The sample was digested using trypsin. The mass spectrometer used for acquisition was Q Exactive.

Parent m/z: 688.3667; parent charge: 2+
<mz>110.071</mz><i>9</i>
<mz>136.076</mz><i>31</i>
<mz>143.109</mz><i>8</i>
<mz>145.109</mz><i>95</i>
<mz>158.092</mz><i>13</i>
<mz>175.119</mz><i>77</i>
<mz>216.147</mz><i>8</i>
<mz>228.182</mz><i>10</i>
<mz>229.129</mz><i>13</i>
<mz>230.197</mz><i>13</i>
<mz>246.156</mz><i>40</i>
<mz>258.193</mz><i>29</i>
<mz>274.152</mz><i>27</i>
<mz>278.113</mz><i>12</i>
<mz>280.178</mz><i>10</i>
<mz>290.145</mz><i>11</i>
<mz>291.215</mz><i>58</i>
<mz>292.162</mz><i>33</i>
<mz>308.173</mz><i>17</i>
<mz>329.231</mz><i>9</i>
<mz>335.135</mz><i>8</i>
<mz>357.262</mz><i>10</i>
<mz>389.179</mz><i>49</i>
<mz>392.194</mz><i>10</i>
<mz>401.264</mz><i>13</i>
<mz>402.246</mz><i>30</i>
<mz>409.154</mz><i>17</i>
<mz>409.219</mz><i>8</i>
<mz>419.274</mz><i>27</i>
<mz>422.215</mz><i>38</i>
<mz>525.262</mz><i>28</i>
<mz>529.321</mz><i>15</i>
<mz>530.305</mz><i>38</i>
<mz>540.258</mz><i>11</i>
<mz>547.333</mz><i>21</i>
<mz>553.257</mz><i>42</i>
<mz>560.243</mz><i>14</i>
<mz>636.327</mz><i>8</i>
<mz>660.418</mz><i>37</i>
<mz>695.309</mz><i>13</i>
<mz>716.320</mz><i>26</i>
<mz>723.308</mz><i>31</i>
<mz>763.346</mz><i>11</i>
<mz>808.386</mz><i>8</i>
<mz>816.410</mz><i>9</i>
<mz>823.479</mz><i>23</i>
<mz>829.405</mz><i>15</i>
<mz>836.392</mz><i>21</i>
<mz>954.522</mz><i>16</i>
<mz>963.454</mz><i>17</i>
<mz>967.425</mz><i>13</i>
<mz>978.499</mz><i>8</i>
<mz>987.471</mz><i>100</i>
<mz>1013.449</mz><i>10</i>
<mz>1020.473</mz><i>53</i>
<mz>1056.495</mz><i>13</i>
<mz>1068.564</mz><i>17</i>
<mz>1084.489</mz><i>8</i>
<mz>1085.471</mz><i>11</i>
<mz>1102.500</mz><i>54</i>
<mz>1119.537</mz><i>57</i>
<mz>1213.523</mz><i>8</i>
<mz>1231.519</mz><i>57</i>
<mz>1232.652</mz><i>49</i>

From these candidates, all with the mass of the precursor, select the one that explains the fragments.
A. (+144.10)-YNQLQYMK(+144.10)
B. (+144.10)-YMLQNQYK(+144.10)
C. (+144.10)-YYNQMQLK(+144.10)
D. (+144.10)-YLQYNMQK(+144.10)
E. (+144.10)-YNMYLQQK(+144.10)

Which one? E, (+144.10)-YNMYLQQK(+144.10).

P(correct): 99%
Explained peaks:
y(1): 291.215
y(2): 419.274
y(3): 547.333
y(4): 660.418
y(5): 823.479
y(6): 954.522
y(7): 1068.564
b(1): 308.173
b(2): 422.215
b(3): 553.257
b(4): 716.320
b(5): 829.405
y(2)-H2O: 401.264
y(2)-NH3: 402.246
y(3)-H2O: 529.321
y(3)-NH3: 530.305
a(1): 280.178
a(3): 525.262
int NMY: 409.154
immonium Y: 136.076
tag ion: 145.109